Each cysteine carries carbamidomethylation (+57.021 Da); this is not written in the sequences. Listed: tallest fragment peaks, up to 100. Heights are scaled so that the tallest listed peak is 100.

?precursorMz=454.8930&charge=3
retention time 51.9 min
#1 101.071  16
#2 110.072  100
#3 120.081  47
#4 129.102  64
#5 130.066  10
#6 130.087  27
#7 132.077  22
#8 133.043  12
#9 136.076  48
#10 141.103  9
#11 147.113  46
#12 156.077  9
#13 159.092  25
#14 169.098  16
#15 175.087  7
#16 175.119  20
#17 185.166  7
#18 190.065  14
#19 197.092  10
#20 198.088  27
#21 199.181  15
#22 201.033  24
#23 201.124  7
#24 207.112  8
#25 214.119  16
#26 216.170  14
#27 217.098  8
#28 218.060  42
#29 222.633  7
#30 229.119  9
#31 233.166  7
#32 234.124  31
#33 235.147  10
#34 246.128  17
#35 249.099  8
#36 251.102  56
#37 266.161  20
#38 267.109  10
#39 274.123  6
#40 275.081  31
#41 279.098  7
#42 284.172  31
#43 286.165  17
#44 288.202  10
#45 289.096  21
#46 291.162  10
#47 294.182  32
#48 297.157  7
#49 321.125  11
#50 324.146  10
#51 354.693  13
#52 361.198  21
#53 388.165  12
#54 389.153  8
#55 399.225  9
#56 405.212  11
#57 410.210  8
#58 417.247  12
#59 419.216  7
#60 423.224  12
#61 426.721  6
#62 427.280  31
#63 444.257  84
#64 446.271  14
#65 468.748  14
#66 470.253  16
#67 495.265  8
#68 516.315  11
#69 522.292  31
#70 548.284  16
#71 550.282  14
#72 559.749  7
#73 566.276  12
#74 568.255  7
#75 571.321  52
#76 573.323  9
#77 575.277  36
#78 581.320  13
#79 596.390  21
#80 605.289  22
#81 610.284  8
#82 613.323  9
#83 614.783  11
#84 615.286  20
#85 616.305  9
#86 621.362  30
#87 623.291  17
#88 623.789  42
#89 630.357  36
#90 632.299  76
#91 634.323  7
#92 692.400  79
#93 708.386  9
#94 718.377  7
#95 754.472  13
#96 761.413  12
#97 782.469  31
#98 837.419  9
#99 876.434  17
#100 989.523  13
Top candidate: VNCLDKYWHK - 99%
Elemental formula: C62H91N17O16S; Monoisotopic mass: 1361.6550 Da; Matched intensity: 32%; Bond coverage: 8 of 9; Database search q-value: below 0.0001; Precursor neutral mass: 1361.657 Da; Order taken from the database: K6-Y7
Peaks accounted for:
y1: 147.113
y2: 284.172
y3: 470.253
y5: 761.413
y6: 876.434
y7: 989.523
y7 2+: 495.265
y8 2+: 575.277
y9 2+: 632.299
b2: 214.119
y1-H2O: 129.102
y1-NH3: 130.087
y2-H2O: 266.161
y8-H2O 2+: 566.276
y9-H2O 2+: 623.291
y9-NH3 2+: 623.789
b2-NH3: 197.092
internal CLD: 389.153
Imm-H: 110.072
Imm-C(cam): 133.043
Imm-Y: 136.076
Imm-W: 159.092
Apparently also in the isolation window: GCAVVEFK (2+, m/z 455.23): b2 218.060, b3 289.096, y2 294.182, b4 388.165, y3 423.224, y4 522.292, y5 621.362, y6 692.400

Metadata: The sample was prepared from Mus musculus. Sample details: genotype: wild type; health: healthy. The digesting enzyme was trypsin. The mass spectrometer used was Q Exactive HF-X, with HCD as the fragmentation method.